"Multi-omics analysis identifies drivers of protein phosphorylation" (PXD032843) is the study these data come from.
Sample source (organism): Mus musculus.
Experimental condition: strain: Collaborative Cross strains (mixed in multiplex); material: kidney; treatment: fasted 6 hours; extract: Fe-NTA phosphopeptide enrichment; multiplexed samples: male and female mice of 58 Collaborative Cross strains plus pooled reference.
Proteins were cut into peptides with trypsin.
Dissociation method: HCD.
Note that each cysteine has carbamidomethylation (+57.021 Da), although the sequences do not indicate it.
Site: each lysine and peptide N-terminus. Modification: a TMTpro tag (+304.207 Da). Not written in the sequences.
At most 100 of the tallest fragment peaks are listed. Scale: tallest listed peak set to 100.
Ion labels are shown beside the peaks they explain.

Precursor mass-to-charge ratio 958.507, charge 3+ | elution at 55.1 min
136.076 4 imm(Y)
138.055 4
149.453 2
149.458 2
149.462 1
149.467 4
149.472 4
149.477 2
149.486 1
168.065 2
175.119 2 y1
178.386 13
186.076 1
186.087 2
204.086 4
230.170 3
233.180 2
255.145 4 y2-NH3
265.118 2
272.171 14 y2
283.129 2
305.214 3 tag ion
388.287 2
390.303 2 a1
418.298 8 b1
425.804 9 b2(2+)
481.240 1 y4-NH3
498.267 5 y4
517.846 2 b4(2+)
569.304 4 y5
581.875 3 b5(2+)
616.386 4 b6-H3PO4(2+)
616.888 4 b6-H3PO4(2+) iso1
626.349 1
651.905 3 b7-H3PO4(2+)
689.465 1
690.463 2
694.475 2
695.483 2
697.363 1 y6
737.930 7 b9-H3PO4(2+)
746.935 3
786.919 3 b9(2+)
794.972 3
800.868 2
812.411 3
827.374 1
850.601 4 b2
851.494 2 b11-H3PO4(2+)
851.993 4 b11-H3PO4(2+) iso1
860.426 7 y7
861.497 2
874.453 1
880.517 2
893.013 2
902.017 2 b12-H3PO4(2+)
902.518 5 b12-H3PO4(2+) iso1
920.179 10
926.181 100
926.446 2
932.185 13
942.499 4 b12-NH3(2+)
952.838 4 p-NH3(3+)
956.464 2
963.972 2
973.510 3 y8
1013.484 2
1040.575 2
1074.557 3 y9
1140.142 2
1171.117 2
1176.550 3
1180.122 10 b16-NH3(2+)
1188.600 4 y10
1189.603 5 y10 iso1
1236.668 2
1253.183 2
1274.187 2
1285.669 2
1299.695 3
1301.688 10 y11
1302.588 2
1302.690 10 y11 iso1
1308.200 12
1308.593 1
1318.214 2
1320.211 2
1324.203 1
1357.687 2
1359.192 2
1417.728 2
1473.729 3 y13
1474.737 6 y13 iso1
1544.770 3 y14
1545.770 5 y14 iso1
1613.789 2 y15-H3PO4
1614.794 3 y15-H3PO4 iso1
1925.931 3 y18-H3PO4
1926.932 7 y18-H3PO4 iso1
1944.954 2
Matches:
- IKPSQS[Phospho]AGDINTIYQAPEPR [near certain]
Protein: Mitogen-activated protein kinase kinase kinase 3 (Map3k3, Q61084) | Protein positions: 142-161 | Observed mass: 2872.499 Da | Order not shown by the fragments: P3-S4, G8-D9, P17-E18